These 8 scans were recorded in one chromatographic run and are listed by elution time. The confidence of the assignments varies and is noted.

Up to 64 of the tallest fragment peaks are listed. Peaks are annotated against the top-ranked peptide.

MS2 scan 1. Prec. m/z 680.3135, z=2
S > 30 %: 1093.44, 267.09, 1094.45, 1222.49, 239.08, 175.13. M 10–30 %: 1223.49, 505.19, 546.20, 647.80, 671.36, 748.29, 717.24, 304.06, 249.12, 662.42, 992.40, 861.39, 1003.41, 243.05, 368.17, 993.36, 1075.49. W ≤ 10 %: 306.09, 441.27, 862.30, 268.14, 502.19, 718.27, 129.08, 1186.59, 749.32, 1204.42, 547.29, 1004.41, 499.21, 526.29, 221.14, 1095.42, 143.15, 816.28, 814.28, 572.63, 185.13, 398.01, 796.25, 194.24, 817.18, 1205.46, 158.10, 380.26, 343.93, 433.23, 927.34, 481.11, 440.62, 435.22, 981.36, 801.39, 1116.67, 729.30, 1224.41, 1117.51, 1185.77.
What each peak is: y1 (175.13); y2 (304.06); y3 (433.23); y4 (546.20); y6 (748.29); y7 (861.39); y8 (992.40); y9 (1093.44); y10 (1222.49); b2 (267.09); b3 (368.17); b4 (499.21); b7 (814.28); b8 (927.34); y1-NH3 (158.10); y9-H2O (1075.49); y10-H2O (1204.42); b2-H2O (249.12); b4-H2O (481.11); b7-H2O (796.25); a2 (239.08); parent-H2O 2+ (671.36); y6 isotope (749.32); y7 isotope (862.30); y8 isotope (993.36); y9 isotope (1094.45); y10 isotope (1223.49)
Potential peptides:
  HETMISDLEER - 99%
Molecular formula: C55H90N16O22S | Mass error: -0.9 ppm | Residues the ladder does not order: S6-D7

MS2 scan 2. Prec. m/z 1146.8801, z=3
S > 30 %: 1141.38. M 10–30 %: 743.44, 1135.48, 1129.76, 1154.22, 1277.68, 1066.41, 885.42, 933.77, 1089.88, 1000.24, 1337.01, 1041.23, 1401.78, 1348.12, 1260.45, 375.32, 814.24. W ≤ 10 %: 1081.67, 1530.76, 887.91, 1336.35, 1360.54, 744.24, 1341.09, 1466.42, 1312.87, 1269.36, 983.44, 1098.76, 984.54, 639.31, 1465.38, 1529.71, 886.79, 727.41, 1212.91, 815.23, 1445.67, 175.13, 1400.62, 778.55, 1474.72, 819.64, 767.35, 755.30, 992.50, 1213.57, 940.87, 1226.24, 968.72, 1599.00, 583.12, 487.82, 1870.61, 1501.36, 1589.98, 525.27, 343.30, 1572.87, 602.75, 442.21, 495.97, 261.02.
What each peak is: y1 (175.13); y3 (375.32); y7 (743.44); y8 (814.24); y9 (885.42); y10 (1000.24); y12 (1260.45); y15 (1572.87); y24 2+ (1213.57); y26 2+ (1336.35); y27 2+ (1400.62); y28 2+ (1465.38); y29 2+ (1529.71); b6 (767.35); b17 2+ (933.77); b20 2+ (1089.88); b21 2+ (1154.22); b24 2+ (1312.87); b25 2+ (1348.12); b28 2+ (1474.72); b9-NH3 (1066.41); b28-NH3 2+ (1466.42); y7 isotope (744.24); y8 isotope (815.23)
Potential peptides:
  KNHEEEMNALRGQVGGDVNVEMDAAPGVDLSR via the M+1 peak - 70%
  KNHEEEMLALRGQTGGDVNVEMDAAPGVDLSR - 15%
More than one peptide fits the precursor and some of the fragments.

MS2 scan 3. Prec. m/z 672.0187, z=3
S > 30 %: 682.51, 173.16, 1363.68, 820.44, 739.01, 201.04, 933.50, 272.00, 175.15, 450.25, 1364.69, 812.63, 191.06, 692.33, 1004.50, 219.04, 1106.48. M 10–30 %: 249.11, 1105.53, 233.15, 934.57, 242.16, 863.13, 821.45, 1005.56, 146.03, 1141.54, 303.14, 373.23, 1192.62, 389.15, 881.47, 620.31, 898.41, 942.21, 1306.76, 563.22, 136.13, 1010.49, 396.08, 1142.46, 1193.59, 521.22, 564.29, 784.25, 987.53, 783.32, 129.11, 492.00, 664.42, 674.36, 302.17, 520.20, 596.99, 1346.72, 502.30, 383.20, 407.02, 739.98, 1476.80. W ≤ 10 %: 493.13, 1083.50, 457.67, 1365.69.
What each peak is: y1 (175.15); y2 (303.14); y3 (450.25); y4 (563.22); y5 (692.33); y6 (820.44); y7 (933.50); y8 (1004.50); y9 (1105.53); y10 (1192.62); y10 2+ (596.99); y11 (1306.76); y12 (1363.68); y12 2+ (682.51); y13 (1476.80); y13 2+ (739.01); y14 2+ (812.63); y15 2+ (863.13); y16 2+ (898.41); y17 2+ (942.21); b2 (219.04); b10 (1010.49); b15 2+ (783.32); y5-H2O (674.36); y8-NH3 (987.53); b2-H2O (201.04); b3-H2O (272.00); b5-H2O (520.20); a2 (191.06); y6 isotope (821.45); y7 isotope (934.57); y8 isotope (1005.56); y10 isotope (1193.59); y12 isotope (1364.69)
Potential peptides:
  MSATFIGNSTAIQELFKR - 98%
Molecular formula: C89H144N24O27S | Mass error: -0.5 ppm | Residues the ladder does not order: none

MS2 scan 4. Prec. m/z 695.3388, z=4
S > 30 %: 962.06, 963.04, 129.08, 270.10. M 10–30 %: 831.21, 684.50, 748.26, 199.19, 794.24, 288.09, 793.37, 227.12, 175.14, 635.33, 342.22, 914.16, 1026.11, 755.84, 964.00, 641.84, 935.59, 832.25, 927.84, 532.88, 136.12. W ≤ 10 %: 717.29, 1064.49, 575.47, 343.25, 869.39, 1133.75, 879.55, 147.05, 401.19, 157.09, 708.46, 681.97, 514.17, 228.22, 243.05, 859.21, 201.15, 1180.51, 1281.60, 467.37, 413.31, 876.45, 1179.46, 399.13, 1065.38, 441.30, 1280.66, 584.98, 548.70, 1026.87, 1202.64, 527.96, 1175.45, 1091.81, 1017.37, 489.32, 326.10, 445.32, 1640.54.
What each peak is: y5 (635.33); y6 (748.26); y7 (876.45); y8 2+ (467.37); y9 (1064.49); y9 2+ (532.88); y10 (1179.46); y11 (1280.66); y16 2+ (962.06); y16 3+ (641.84); y17 2+ (1026.11); y17 3+ (684.50); y19 3+ (755.84); y20 3+ (793.37); y21 3+ (831.21); b3 (288.09); b4 (401.19); b4 2+ (201.15); b5 (514.17); y4-NH3 (489.32); y20-H2O 2+ (1180.51); b3-H2O (270.10); b9-H2O (935.59); a2 (147.05); b2-H2O or y1-H2O (157.09); y1 or b2 (175.14); y9 isotope (1065.38)
Potential peptides:
  SSILLDVKPWDDETDMGKLEECVR - 99%
Molecular formula: C119H192N30O42S2 | Mass error: +0.3 ppm | Residues the ladder does not order: S1-I3, D6-V7, P9-E13, E20-R24

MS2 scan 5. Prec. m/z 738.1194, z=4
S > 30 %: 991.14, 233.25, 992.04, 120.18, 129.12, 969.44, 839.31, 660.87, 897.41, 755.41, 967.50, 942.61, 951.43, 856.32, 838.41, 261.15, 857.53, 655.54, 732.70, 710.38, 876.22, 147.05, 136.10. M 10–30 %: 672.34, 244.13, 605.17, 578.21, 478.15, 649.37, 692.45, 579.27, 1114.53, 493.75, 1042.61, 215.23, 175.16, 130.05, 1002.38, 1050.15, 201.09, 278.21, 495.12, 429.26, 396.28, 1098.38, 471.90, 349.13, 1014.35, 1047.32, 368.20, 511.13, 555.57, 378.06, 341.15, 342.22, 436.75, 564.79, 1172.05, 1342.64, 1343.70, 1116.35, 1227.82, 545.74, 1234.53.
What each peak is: y1 (147.05); y2 (278.21); y3 (349.13); y4 (478.15); y6 (710.38); y7 (839.31); y8 (967.50); y9 (1114.53); y11 (1342.64); y16 2+ (942.61); y17 2+ (991.14); y19 2+ (1098.38); y19 3+ (732.70); y24 3+ (897.41); b2 (261.15); b7 (755.41); b7 2+ (378.06); b8 (856.32); b9 (969.44); y1-H2O (129.12); b8-H2O (838.41); b9-H2O (951.43); b12-NH3 (1234.53); a2 (233.25); b22-H2O 2+ or y10 (1227.82); F immonium (120.18); y11 isotope (1343.70)
Potential peptides:
  FLSNGHVTIPGQLDKDLFQETMEAMK - 99%
Molecular formula: C130H205N33O41S2 | Mass error: +2.5 ppm | Residues the ladder does not order: F1-L2, S3-V7, G11-K15, D16-L17, T21-M22

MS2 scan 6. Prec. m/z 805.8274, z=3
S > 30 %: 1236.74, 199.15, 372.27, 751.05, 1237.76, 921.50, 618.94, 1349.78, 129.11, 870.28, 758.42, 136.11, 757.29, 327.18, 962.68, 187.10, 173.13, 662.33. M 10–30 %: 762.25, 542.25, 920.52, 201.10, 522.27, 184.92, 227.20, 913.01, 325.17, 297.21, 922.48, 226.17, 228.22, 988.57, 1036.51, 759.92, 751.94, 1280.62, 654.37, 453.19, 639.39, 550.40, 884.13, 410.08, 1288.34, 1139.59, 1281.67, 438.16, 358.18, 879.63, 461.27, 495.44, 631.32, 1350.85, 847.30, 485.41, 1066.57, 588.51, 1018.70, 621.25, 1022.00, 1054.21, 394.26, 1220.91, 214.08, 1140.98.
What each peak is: y3 (372.27); y4 (485.41); y10 (1139.59); y11 (1236.74); y11 2+ (618.94); y12 (1349.78); y19 2+ (988.57); b2 (227.20); b7 (654.37); y1-H2O (129.11); a2 (199.15); b12 or y21 2+ (1066.57); y11 isotope (1237.76); y12 isotope (1350.85)
Potential peptides:
  LLGGVTIAQGGVLPNIQSVLLPKK - 90%
Molecular formula: C111H195N29O30 | Mass error: -0.9 ppm | Residues the ladder does not order: G3-V5, T6-I7, A8-V12, N15-L20, P22-K24

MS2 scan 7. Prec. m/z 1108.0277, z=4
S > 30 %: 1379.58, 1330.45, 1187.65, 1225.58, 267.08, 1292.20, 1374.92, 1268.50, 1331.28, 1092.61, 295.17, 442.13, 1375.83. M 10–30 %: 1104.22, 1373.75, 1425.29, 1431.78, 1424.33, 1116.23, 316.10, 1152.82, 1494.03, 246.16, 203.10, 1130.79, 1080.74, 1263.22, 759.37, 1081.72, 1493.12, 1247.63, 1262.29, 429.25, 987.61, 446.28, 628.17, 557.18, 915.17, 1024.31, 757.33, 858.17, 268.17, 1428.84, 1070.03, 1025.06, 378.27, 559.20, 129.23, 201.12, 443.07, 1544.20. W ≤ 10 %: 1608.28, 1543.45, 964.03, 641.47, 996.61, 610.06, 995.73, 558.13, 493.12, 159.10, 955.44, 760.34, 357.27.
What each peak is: y2 (246.16); y4 (446.28); y5 (559.20); y7 (759.37); y9 (987.61); y16 2+ (915.17); y18 2+ (1024.31); y19 2+ (1080.74); y25 2+ (1374.92); y26 2+ (1424.33); y27 2+ (1493.12); y27 3+ (995.73); y28 2+ (1543.45); y32 3+ (1187.65); b2 (295.17); b3 (442.13); b4 (557.18); b5 (628.17); b6 (757.33); y1-H2O (129.23); y3-H2O (357.27); y4-NH3 (429.25); a2 (267.08); b3 isotope (443.07); y7 isotope (760.34)
Potential peptides:
  M[Oxidation]FFDAELSQMQTHVSDTSVVLSMDNNRNLDLDSIIAEVK - 99%
Molecular formula: C188H302N50O67S3 | Mass error: -2.4 ppm | Residues the ladder does not order: M1-F2, S8-Q11, S15-V20, S22-M23, D24-D30, L31-D32, S33-I34, A36-E37, V38-K39

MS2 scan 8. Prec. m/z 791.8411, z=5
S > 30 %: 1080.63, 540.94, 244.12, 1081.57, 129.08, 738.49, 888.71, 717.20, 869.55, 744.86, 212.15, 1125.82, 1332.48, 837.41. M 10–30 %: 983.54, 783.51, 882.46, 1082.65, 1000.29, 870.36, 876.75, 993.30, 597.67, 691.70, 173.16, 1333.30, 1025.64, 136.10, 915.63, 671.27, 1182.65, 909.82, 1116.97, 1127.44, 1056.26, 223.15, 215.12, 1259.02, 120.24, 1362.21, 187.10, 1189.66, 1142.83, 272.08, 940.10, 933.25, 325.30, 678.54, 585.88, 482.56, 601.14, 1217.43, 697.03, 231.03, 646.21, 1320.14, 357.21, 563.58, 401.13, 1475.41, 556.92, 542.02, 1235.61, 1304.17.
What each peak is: y2 (244.12); y3 (357.21); y8 (869.55); y9 (983.54); y10 (1080.63); y10 2+ (540.94); b11 2+ (646.21); b13 2+ (738.49); b18 2+ (1025.64); b19 3+ (717.20); b20 2+ (1125.82); b24 2+ (1304.17); b25 3+ (888.71); y1-H2O (129.08); a2 (223.15); b25 2+ or y26 2+ (1332.48); y8 isotope (870.36); y10 isotope (1081.57)
Potential peptides:
  HIQLAVRNDDELAKLFEGVTIADGGVLPNIQSALLPK - 90%
Molecular formula: C177H292N48O54 | Mass error: +2.8 ppm | Residues the ladder does not order: H1-E11, L12-A13, K14-G18, I21-G24, V26-L27, I30-L34, P36-K37

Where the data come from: Taxonomy: Xenopus laevis. Experimental condition: material: egg extract; extract: biotinylated H3.3 N-terminal tail peptide pull-down, streptavidin beads. The peptides result from digestion with trypsin. Acquired on Orbitrap Fusion with HCD. Fragment m/z values are accurate only to about 0.5.